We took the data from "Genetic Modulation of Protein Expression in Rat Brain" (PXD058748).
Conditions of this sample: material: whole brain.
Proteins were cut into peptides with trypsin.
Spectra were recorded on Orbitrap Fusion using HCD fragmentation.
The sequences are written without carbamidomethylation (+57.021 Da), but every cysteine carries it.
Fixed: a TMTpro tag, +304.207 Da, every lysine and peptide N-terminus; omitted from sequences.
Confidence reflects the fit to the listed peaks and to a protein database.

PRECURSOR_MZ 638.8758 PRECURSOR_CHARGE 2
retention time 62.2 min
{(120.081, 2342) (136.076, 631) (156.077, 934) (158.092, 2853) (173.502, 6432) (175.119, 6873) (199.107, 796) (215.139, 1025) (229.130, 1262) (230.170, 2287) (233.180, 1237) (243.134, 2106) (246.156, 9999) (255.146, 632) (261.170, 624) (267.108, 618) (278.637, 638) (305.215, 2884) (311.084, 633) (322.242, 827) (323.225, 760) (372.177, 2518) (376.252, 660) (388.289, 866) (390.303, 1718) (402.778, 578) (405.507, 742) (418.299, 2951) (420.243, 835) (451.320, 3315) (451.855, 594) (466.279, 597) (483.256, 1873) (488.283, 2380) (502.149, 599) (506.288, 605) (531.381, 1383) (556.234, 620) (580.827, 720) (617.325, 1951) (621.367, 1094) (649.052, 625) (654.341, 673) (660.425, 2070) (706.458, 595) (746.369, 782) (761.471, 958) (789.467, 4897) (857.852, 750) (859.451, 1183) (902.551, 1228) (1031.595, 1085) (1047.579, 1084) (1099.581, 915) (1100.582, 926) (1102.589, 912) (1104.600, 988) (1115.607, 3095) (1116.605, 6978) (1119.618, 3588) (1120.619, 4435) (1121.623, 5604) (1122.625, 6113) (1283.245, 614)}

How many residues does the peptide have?
Number of residues: 8.

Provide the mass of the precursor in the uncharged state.
In daltons, 1275.737, from (m/z − 1.00728) × 2.

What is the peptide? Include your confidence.
- ILEEIEAR - 0.99

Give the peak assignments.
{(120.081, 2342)[unassigned] (136.076, 631)[unassigned] (156.077, 934)[unassigned] (158.092, 2853)[y1-17] (173.502, 6432)[unassigned] (175.119, 6873)[y1] (199.107, 796)[unassigned] (215.139, 1025)[unassigned] (229.130, 1262)[y2-17] (230.170, 2287)[unassigned] (233.180, 1237)[unassigned] (243.134, 2106)[unassigned] (246.156, 9999)[y2] (255.146, 632)[unassigned] (261.170, 624)[unassigned] (267.108, 618)[unassigned] (278.637, 638)[unassigned] (305.215, 2884)[cleaved tag] (311.084, 633)[unassigned] (322.242, 827)[unassigned] (323.225, 760)[unassigned] (372.177, 2518)[int. LEE] (376.252, 660)[unassigned] (388.289, 866)[unassigned] (390.303, 1718)[a1] (402.778, 578)[unassigned] (405.507, 742)[unassigned] (418.299, 2951)[b1] (420.243, 835)[unassigned] (451.320, 3315)[unassigned] (451.855, 594)[unassigned] (466.279, 597)[unassigned] (483.256, 1873)[unassigned] (488.283, 2380)[y4] (502.149, 599)[unassigned] (506.288, 605)[unassigned] (531.381, 1383)[b2] (556.234, 620)[unassigned] (580.827, 720)[unassigned] (617.325, 1951)[y5] (621.367, 1094)[unassigned] (649.052, 625)[unassigned] (654.341, 673)[unassigned] (660.425, 2070)[b3] (706.458, 595)[unassigned] (746.369, 782)[y6] (761.471, 958)[a4] (789.467, 4897)[b4] (857.852, 750)[unassigned] (859.451, 1183)[y7] (902.551, 1228)[b5] (1031.595, 1085)[b6] (1047.579, 1084)[unassigned] (1099.581, 915)[unassigned] (1100.582, 926)[unassigned] (1102.589, 912)[unassigned] (1104.600, 988)[unassigned] (1115.607, 3095)[unassigned] (1116.605, 6978)[unassigned] (1119.618, 3588)[unassigned] (1120.619, 4435)[unassigned] (1121.623, 5604)[unassigned] (1122.625, 6113)[unassigned] (1283.245, 614)[unassigned]}

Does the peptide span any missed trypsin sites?
No, none.